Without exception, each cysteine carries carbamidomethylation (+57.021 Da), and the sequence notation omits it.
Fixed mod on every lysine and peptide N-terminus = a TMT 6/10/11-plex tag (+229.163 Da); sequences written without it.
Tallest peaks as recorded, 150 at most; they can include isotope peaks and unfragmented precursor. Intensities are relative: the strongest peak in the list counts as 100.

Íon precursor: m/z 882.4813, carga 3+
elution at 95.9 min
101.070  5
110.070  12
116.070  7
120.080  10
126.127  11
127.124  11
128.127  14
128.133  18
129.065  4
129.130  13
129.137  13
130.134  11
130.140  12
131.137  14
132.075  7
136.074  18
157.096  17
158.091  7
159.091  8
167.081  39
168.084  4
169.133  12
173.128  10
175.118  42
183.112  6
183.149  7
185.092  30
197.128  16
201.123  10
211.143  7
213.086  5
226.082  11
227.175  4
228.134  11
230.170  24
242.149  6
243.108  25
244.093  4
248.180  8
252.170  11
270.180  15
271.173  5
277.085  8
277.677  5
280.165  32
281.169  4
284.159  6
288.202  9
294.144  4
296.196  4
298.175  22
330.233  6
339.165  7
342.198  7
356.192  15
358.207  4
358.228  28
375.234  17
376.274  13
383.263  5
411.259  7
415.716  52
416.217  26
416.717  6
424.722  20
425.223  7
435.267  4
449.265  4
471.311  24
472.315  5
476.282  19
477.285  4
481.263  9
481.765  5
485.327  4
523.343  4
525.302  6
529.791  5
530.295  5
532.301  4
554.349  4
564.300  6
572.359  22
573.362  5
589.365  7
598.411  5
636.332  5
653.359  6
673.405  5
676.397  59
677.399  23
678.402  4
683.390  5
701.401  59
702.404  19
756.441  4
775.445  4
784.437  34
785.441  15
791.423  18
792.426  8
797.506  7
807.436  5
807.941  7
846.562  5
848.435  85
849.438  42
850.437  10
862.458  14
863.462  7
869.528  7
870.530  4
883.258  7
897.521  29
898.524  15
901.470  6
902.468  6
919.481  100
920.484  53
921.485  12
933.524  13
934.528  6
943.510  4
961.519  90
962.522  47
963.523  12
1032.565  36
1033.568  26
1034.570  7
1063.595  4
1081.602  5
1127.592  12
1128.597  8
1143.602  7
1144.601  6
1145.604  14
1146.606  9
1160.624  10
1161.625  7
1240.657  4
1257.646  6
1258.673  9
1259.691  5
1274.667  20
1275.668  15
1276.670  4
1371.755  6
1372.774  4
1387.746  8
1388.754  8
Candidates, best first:
* QLTEM[+15.9949]LPSILNQLGADSLTSLR, very strong
Modifications: oxidation on M5; Monoisotopic mass: 2644.4309 Da; Intensity explained: 79%; Source protein: Transcription factor BTF3 (Btf3, Q64152); Precursor neutral mass: 2644.422 Da; Stretches of unproven order: P7-S8
Fragment annotation:
m/z 101.070: immonium Q
m/z 126.127: reporter
m/z 127.124: reporter
m/z 128.127: reporter
m/z 128.133: reporter
m/z 129.065: int GA
m/z 129.130: reporter
m/z 129.137: reporter
m/z 130.134: reporter
m/z 130.140: reporter
m/z 131.137: reporter
m/z 157.096: int PS-28
m/z 158.091: y1-17
m/z 167.081: int PS-18
m/z 168.084: int PS-18 M+1
m/z 173.128: int SI-28
m/z 175.118: y1
m/z 183.112: int SI-18
m/z 183.149: int LP-28
m/z 185.092: int PS
m/z 201.123: int SI
m/z 211.143: int LP
m/z 227.175: int IL
m/z 228.134: int LN
m/z 230.170: cleaved tag
m/z 242.149: int QL
m/z 243.108: int NQ
m/z 244.093: int GAD
m/z 271.173: y2-17
m/z 277.085: int EM[+15.9949]
m/z 280.165: int LPS-18
m/z 281.169: int LPS-18 M+1
m/z 288.202: y2
m/z 298.175: int LPS
m/z 330.233: a1
m/z 356.192: int LNQ
m/z 358.207: y3-17
m/z 358.228: b1
m/z 375.234: y3
m/z 411.259: int LPSI
m/z 471.311: b2
m/z 472.315: b2 M+1
m/z 476.282: y4
m/z 477.285: y4 M+1
m/z 525.302: int PSILN
m/z 554.349: b3-18
m/z 572.359: b3
m/z 573.362: b3 M+1
m/z 589.365: y5
m/z 653.359: int PSILNQ
m/z 673.405: a4
m/z 676.397: y6
m/z 677.399: y6 M+1
m/z 678.402: y6 M+2
m/z 683.390: b4-18
m/z 701.401: b4
m/z 702.404: b4 M+1
m/z 784.437: b5-64
m/z 785.441: b5-64 M+1
m/z 791.423: y7
m/z 792.426: y7 M+1
m/z 848.435: b5
m/z 849.438: b5 M+1
m/z 850.437: b5 M+2
m/z 862.458: y8
m/z 863.462: y8 M+1
m/z 897.521: b6-64
m/z 898.524: b6-64 M+1
m/z 901.470: y9-18
m/z 902.468: y9-18 M+1
m/z 919.481: y9
m/z 920.484: y9 M+1
m/z 921.485: y9 M+2
m/z 933.524: a6
m/z 934.528: a6 M+1
m/z 943.510: b6-18
m/z 961.519: b6
m/z 962.522: b6 M+1
m/z 963.523: b6 M+2
m/z 1032.565: y10
m/z 1033.568: y10 M+1
m/z 1034.570: y10 M+2
m/z 1081.602: b8-64
m/z 1127.592: b8-18
m/z 1128.597: b8-18 M+1
m/z 1143.602: y11-17
m/z 1144.601: y11-17 M+1
m/z 1145.604: b8
m/z 1146.606: b8 M+1
m/z 1160.624: y11
m/z 1161.625: y11 M+1
m/z 1257.646: y12-17
m/z 1274.667: y12
m/z 1275.668: y12 M+1
m/z 1276.670: y12 M+2
m/z 1387.746: y13
m/z 1388.754: y13 M+1

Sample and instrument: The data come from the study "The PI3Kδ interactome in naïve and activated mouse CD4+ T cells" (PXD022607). The sample is from Mus musculus. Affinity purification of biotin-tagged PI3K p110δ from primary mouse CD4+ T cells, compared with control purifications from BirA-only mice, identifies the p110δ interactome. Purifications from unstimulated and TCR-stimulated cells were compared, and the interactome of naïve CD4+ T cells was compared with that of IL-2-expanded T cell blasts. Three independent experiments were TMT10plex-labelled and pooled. Sample details: material: CD4+ T cell blasts; extract: streptavidin affinity purification; mixed: p110δ-AviTag vs control pull-down, unstimulated vs TCR-stimulated. The sample was digested using trypsin. MS instrument: Q Exactive Plus | fragmentation: HCD.